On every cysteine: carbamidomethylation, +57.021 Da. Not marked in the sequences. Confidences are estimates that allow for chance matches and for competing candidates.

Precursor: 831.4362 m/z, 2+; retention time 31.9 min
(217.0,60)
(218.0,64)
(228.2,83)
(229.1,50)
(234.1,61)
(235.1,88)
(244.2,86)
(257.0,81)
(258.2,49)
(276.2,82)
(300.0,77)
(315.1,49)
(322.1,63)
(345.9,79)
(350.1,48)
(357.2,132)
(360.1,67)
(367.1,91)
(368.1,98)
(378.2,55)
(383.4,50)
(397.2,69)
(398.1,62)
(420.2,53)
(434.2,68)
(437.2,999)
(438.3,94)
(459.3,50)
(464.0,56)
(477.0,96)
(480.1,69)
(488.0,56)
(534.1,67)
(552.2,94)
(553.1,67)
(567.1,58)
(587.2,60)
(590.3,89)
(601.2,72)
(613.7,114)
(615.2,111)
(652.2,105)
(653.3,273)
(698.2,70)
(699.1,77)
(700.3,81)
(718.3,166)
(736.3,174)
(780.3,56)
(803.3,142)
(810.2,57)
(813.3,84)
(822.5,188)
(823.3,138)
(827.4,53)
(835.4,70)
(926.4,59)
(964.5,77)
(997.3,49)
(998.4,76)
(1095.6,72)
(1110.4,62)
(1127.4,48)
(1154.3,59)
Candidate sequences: {"INEANREVALDYVR": "very high"}
PTMs: none; Molecular formula: C71H116N22O24; Monoisotopic mass: 1660.8533 Da; Matched intensity: 46%; Cleavages seen: 8 of 13; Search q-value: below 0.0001; From protein: Uncharacterized protein YukJ (yukJ, C0SPB1); Taxon: Bacillus subtilis; Observed mass: 1660.858 Da
Interpreted peaks: b2 228.2; y2-NH3 257.0; b3 357.2; y3-NH3 420.2; y3 437.2; y3 isotope 438.3; y4 552.2; y11++ 653.3; b6 698.2; y6-H2O or y12++ 718.3; y6 736.3; b7-NH3 810.2; prec-H2O++ 822.5; b7 827.4; y7 835.4; b8 926.4; y8 964.5; b9 997.3; b10 1110.4

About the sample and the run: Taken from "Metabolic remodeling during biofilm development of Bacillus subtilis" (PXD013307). The material is from Bacillus subtilis subsp. subtilis NCIB 3610 = ATCC 6051 = DSM 10. Experimental condition: strain: NCIB 3610; material: pellicle biofilm cells; time: 32 h. enzyme=trypsin. Dissociation method: HCD. The fragment scans are low resolution (about ±0.5 m/z).